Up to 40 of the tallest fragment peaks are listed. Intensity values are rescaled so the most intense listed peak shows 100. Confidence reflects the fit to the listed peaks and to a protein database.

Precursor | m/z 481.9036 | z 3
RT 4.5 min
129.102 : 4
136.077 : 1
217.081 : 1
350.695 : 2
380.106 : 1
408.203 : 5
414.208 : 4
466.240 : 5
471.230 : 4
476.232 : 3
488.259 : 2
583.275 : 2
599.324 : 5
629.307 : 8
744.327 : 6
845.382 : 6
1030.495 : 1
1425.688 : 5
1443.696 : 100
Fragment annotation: y3 (466.240) | y4 (629.307) | y5 (744.327) | y6 (845.382) | y8 (1030.495) | b3 (414.208) | b4 (471.230) | b5 (599.324) | b6 2+ (350.695) | b7 2+ (408.203) | prec-NH3 3+ (476.232) | prec (1443.696) | imm Y (136.077)
Best candidate: RQEGKTDYYQR
Reliability: very strong
Other contenders: none found
PTMs: none
Elemental formula: C61H94N20O21
Calculated mass: 1442.6902 Da
Matched intensity: 91%
Neutral mass: 1442.689 Da
Stretches of unproven order: R1-E3, Y9-R11

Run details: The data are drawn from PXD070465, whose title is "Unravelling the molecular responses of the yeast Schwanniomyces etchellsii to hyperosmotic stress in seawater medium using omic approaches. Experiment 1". Enzyme: trypsin. Acquisition instrument: TripleTOF 6600+.